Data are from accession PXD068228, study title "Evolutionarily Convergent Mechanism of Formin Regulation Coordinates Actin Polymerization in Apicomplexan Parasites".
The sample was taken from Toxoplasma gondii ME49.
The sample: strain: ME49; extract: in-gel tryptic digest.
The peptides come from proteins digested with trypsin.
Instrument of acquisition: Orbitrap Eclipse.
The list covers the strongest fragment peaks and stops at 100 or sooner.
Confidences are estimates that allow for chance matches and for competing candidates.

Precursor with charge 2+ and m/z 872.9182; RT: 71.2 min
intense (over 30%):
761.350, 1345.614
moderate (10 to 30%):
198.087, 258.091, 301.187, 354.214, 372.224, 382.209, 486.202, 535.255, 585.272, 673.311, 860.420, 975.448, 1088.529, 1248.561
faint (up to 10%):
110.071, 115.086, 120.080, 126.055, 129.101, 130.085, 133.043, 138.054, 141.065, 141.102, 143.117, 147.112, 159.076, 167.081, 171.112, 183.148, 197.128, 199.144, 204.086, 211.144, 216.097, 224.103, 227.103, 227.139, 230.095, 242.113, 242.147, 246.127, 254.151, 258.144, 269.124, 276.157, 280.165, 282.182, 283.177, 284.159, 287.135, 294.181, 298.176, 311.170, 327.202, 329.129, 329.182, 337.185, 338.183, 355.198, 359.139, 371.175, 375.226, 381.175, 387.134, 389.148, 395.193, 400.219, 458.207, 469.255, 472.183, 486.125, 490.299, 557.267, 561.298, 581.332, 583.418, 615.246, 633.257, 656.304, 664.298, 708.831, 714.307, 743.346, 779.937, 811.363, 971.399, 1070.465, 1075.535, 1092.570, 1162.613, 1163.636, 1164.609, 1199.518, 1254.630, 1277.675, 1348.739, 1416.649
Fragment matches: {"147.112": "y1", "276.157": "y2", "375.226": "y3", "535.255": "y4", "664.298": "y5", "761.350": "y6", "860.420": "y7", "975.448": "y8", "1088.529": "y9", "1248.561": "y10", "1345.614": "y11", "673.311": "y11^2+", "1416.649": "y12", "708.831": "y12^2+", "159.076": "b2", "216.097": "b3", "329.182": "b4", "400.219": "b5", "129.101": "y1-H2O", "130.085": "y1-NH3", "258.144": "y2-H2O", "743.346": "y6-H2O", "141.065": "b2-H2O", "198.087": "b3-H2O", "311.170": "b4-H2O", "382.209": "b5-H2O", "301.187": "a4", "372.224": "a5", "143.117": "internal GL-CO", "171.112": "internal GL", "197.128": "internal VP", "227.103": "internal PE", "230.095": "internal PC[Carbamidomethyl]-CO", "258.091": "internal PC[Carbamidomethyl]", "282.182": "internal LAP", "329.129": "internal APC[Carbamidomethyl]", "371.175": "internal PC[Carbamidomethyl]I", "387.134": "internal PEC[Carbamidomethyl]", "389.148": "internal C[Carbamidomethyl]ID", "486.202": "internal PC[Carbamidomethyl]ID", "585.272": "internal PC[Carbamidomethyl]IDV", "615.246": "internal PEC[Carbamidomethyl]VE", "133.043": "immonium C(cam)"}
Peptide candidates:
  GTGLAPC[Carbamidomethyl]IDVPEC[Carbamidomethyl]VEK, probability 0.99
Precursor mass error: +2.7 ppm
Intensity explained: 77%
Cleavages seen: 14 of 15
Source protein: RSC6/BAF60A-like with A SWIB domain, related protein (TGME49_248120, S8G9L3)
Residues: 84-99
Organism: Toxoplasma gondii
Neutral mass: 1743.822 Da